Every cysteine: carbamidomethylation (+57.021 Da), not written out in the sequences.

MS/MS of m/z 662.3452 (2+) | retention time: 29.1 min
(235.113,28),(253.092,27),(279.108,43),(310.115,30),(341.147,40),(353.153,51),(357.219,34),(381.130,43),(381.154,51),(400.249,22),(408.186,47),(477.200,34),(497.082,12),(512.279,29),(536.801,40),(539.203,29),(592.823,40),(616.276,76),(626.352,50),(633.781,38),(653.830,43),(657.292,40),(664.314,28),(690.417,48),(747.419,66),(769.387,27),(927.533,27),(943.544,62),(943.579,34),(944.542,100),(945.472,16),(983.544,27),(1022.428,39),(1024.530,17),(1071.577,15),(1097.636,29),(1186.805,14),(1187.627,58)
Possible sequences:
- HDGAPVGSIMLAR, 60%
Matched peaks: b7-H2O = 616.276, y7 = 747.419, y9 = 943.544, b4 = 381.154, precursor-NH3++ = 653.830, internal DGAP = 341.147, b3 = 310.115, b2 = 253.092, y11 = 1071.577

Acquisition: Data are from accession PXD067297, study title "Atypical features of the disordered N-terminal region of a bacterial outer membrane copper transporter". The sample was obtained from Caulobacter vibrioides NA1000. Recorded for this sample: strain: NA1000; medium: PYE. The protease used was trypsin. Which instrument? timsTOF Pro.